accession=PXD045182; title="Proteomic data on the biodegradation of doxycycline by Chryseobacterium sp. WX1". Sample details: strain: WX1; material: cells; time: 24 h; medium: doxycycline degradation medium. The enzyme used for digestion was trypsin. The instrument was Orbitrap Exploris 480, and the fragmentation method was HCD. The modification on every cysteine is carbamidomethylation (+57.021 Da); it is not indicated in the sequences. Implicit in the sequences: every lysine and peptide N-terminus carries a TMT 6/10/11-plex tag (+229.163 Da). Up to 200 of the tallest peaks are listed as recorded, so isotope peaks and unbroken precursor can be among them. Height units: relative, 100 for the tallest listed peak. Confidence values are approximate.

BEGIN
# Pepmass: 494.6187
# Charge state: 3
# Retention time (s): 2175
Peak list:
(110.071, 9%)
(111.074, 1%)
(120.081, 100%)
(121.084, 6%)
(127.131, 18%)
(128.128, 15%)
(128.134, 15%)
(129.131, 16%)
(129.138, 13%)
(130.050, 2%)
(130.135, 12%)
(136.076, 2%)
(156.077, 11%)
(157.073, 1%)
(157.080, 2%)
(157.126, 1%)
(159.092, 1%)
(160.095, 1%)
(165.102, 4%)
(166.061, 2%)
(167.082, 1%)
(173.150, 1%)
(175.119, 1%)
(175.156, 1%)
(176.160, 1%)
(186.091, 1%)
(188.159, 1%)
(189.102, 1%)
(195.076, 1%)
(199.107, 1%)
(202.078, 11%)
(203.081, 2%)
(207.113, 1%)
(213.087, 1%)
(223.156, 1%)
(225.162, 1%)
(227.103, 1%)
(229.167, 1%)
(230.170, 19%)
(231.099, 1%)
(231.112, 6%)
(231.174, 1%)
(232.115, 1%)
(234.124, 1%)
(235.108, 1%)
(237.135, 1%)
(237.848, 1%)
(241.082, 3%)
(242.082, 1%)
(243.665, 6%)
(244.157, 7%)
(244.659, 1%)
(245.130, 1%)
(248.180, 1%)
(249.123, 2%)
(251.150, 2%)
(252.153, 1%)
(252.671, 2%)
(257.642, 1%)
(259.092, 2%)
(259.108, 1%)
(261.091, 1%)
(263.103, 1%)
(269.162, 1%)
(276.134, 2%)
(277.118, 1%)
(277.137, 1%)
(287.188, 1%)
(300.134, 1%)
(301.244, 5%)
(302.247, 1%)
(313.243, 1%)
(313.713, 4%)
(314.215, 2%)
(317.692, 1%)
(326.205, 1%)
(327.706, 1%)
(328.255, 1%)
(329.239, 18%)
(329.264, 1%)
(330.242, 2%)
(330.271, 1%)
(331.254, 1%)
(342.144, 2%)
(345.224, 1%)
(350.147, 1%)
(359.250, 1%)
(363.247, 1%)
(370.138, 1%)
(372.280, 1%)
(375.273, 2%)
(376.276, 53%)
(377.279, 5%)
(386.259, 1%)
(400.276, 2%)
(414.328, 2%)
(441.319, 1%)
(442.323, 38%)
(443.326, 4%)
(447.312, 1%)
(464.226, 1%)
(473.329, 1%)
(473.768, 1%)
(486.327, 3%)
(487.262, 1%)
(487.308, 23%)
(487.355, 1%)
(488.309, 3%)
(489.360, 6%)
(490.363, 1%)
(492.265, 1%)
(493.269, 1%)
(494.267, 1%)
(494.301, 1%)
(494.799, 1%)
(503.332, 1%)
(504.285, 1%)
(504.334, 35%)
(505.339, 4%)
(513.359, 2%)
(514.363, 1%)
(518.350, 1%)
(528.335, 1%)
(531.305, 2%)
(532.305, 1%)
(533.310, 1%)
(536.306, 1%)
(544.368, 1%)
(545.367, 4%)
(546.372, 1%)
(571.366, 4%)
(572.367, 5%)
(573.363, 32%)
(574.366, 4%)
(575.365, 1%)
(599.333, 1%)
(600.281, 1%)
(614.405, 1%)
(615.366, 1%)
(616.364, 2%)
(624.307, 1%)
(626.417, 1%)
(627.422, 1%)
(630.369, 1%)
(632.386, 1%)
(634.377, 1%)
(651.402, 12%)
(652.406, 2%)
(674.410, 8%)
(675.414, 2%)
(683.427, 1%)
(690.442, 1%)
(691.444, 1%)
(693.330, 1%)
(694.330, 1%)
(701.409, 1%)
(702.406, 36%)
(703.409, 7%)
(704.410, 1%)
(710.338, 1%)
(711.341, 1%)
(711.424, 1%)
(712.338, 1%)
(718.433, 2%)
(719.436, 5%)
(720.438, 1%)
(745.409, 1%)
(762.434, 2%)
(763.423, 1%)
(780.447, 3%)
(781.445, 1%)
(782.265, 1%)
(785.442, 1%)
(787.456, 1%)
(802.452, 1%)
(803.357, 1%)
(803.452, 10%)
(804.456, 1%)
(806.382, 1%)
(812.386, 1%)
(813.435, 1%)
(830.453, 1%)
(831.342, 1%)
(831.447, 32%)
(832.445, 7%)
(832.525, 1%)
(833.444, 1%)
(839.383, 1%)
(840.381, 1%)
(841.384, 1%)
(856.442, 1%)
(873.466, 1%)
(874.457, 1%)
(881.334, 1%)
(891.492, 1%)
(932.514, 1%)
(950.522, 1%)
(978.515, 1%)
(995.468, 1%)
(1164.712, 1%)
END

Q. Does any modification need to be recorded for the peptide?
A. Nope.

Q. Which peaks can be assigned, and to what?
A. 376.28: y1 +K, 504.33: y2 +Q, 252.67: y2^2+, 651.40: y3 +F, 326.21: y3^2+, 780.45: y4 +E, 329.24: b1 +V, 442.32: b2 +L, 573.36: b3 +M, 702.41: b4 +E, 831.45: b5 +E, 978.52: b6 +F, 359.25: y1-NH3, 486.33: y2-H2O, 487.31: y2-NH3, 244.16: y2-NH3^2+, 634.38: y3-NH3, 317.69: y3-NH3^2+, 762.43: y4-H2O, 763.42: y4-NH3, 813.44: b5-H2O, 301.24: a1, 414.33: a2, 545.37: a3, 674.41: a4, 803.45: a5, 950.52: a6, 231.10: int EE-CO, 241.08: int EE-H2O, 245.13: int LM, 249.12: int EF-CO, 259.09: int EE, 259.11: int EF-H2O, 261.09: int ME, 276.13: int FQ, 277.12: int EF, 120.08: F immonium, 230.17: whole tag, 127.13: reporter ion, 128.13: reporter ion, 128.13: reporter ion, 129.13: reporter ion, 129.14: reporter ion, 130.14: reporter ion, 121.08: F immonium isotope, 231.17: whole tag isotope, 244.66: y2-NH3^2+ isotope, 277.14: int FQ isotope, 302.25: a1 isotope, 330.24: b1 isotope, 377.28: y1 isotope, 443.33: b2 isotope, 488.31: y2-NH3 isotope, 505.34: y2 isotope, 546.37: a3 isotope, 574.37: b3 isotope, 575.37: b3 2nd isotope, 652.41: y3 isotope, 675.41: a4 isotope, 703.41: b4 isotope, 704.41: b4 2nd isotope, 781.45: y4 isotope, 804.46: a5 isotope, 832.45: b5 isotope, 833.44: b5 2nd isotope

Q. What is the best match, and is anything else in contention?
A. VLMEEFQK
Assignment confidence: near certain

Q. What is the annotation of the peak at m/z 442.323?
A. The ion b2 gives the peak at m/z 442.323; it corresponds to the first 2 residues (VL), charge 1+.